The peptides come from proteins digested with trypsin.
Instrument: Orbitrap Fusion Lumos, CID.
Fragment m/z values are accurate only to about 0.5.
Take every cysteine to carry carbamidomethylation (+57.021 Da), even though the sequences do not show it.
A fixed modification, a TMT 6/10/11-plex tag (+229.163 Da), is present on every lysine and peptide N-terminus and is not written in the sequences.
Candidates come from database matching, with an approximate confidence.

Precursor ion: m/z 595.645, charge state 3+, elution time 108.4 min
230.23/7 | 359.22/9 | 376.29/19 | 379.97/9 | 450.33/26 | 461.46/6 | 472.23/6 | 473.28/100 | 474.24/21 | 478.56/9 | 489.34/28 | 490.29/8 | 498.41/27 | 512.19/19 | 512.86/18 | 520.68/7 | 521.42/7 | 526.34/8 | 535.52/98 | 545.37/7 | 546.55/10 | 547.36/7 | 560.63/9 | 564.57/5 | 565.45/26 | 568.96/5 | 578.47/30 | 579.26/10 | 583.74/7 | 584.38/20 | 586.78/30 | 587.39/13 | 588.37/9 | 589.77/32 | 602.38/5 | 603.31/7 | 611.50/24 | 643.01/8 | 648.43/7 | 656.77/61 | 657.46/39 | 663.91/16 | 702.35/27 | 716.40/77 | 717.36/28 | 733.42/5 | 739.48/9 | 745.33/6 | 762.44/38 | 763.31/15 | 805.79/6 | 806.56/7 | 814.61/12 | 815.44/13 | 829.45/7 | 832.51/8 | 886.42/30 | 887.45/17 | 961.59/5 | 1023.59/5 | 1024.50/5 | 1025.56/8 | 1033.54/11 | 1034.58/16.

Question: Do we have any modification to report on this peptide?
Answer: Negative.

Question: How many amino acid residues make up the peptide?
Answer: Number of residues: 11.

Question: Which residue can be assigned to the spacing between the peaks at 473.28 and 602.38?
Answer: Gap of 129.10 observed, consistent with residue mass 129.04 for glutamate (E).

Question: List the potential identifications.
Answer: LEEDLGHCEPK
Probability: 0.99

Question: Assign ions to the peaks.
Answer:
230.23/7 unknown | 359.22/9 y1-NH3 | 376.29/19 y1 | 379.97/9 unknown | 450.33/26 y5++ | 461.46/6 unknown | 472.23/6 b2 | 473.28/100 y2 | 474.24/21 y2 13C | 478.56/9 unknown | 489.34/28 unknown | 490.29/8 unknown | 498.41/27 unknown | 512.19/19 b7++ | 512.86/18 unknown | 520.68/7 unknown | 521.42/7 unknown | 526.34/8 y7-H2O++ | 535.52/98 y7++ | 545.37/7 unknown | 546.55/10 unknown | 547.36/7 unknown | 560.63/9 unknown | 564.57/5 unknown | 565.45/26 unknown | 568.96/5 unknown | 578.47/30 unknown | 579.26/10 unknown | 583.74/7 unknown | 584.38/20 unknown | 586.78/30 unknown | 587.39/13 unknown | 588.37/9 unknown | 589.77/32 parent-H2O+++ | 602.38/5 y3 | 603.31/7 unknown | 611.50/24 unknown | 643.01/8 unknown | 648.43/7 unknown | 656.77/61 b9++ | 657.46/39 y9++ | 663.91/16 unknown | 702.35/27 unknown | 716.40/77 b4 | 717.36/28 b4 13C | 733.42/5 unknown | 739.48/9 unknown | 745.33/6 y4-NH3 | 762.44/38 y4 | 763.31/15 y4 13C | 805.79/6 unknown | 806.56/7 unknown | 814.61/12 unknown | 815.44/13 unknown | 829.45/7 b5 | 832.51/8 unknown | 886.42/30 b6 | 887.45/17 b6 13C | 961.59/5 unknown | 1023.59/5 b7 | 1024.50/5 unknown | 1025.56/8 unknown | 1033.54/11 unknown | 1034.58/16 unknown.

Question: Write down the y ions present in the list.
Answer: y1, y2, y3, y4, y5, y7 and y9.

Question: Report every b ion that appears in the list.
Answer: b2, b4, b5, b6, b7 and b9.